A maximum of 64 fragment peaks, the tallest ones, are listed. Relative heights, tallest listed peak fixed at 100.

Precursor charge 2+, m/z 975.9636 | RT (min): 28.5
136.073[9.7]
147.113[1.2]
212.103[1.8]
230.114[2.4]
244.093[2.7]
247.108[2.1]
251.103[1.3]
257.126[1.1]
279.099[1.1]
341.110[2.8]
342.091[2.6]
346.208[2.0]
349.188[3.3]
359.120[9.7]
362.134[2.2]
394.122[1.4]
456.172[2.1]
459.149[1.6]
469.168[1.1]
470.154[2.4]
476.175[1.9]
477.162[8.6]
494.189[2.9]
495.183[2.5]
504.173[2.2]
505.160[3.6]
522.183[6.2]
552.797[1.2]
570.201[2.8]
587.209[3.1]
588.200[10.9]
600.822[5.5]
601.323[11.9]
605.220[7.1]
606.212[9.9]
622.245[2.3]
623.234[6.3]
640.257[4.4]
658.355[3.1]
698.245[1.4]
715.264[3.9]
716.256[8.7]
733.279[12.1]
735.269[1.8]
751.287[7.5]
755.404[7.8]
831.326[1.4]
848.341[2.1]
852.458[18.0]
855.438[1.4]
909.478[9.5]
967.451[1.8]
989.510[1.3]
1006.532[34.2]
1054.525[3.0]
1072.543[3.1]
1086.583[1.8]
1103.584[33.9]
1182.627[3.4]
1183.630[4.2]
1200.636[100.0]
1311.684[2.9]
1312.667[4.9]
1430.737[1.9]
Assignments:
- 147.113: y(1) +K
- 346.208: y(3) +AQ
- 658.355: y(6) +PSQ
- 755.404: y(7) +P
- 852.458: y(8) +P
- 909.478: y(9) +G
- 1006.532: y(10) +P
- 1103.584: y(11) +P
- 1200.636: y(12) +P
- 600.822: y(12)(2+)
- 244.093: b(2) +QD
- 359.120: b(3) +D
- 522.183: b(4) +Y
- 623.234: b(5) +T
- 751.287: b(6) +Q
- 848.341: b(7) +P
- 989.510: y(10)-17
- 1182.627: y(12)-18
- 341.110: b(3)-18
- 342.091: b(3)-17
- 504.173: b(4)-18
- 505.160: b(4)-17
- 605.220: b(5)-18
- 733.279: b(6)-18
- 494.189: a(4)
- 967.451: p-17(2+)
- 212.103: TQ-18 internal
- 230.114: TQ internal
- 251.103: DY-28 internal
- 279.099: DY internal
- 349.188: PPPG internal
- 394.122: DDY internal
- 1183.630: y(12)-18 iso1
Candidate peptides:
- QDDYTQPPPGPPPSQAQK, probability 99%
PTMs: none
Monoisotopic mass: 1949.9119 Da
Error: +0.4 ppm
Share of listed intensity explained: 72%
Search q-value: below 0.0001
Protein match: SPRY domain-containing protein (SMACR_00196, A0A8S9A6K9)
Measured neutral mass: 1949.913 Da

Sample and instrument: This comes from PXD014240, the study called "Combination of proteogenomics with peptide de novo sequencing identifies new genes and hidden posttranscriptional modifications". Source species: Sordaria macrospora. Sample conditions: strain: R19027 (wild type); genotype: wild type; genome: PRJNA391581; material: mycelium; time: 7 days; medium: BMM liquid medium; method: trypsin digestion, pH 8. Proteolysis: trypsin.